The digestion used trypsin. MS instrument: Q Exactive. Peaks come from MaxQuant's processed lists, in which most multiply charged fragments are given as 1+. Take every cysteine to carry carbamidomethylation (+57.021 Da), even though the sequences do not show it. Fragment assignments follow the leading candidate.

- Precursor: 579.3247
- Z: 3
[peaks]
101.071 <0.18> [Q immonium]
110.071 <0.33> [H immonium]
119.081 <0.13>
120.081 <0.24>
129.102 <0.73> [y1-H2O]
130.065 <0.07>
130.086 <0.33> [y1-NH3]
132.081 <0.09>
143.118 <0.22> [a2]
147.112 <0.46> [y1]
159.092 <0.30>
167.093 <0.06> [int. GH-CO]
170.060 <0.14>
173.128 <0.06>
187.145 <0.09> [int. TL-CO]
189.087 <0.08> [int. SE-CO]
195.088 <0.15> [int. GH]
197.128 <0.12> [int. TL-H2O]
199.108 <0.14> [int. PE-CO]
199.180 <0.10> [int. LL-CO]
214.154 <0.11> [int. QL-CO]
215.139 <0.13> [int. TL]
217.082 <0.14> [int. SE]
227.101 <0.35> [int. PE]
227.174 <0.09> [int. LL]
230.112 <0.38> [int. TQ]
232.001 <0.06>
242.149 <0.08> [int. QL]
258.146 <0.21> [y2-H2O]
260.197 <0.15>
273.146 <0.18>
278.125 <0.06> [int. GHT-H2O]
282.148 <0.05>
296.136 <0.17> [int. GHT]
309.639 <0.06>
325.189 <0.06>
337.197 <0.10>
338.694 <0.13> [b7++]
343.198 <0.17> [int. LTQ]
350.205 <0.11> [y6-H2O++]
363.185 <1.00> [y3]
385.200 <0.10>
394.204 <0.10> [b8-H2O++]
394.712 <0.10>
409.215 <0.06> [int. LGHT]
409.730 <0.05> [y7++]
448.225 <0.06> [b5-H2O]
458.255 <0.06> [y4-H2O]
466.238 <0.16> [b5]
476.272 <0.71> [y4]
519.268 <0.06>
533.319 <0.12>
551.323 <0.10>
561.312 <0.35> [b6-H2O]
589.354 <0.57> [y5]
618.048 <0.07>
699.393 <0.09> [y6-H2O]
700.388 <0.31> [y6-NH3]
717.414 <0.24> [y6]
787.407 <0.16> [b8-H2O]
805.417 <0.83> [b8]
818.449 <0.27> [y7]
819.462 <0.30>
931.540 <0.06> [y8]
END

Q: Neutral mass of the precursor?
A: Neutral mass: 1734.952 Da; formula: (m/z − 1.00728) × 3.

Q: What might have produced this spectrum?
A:
1. GLGHTLPELTQLLSEK | almost certain, 99%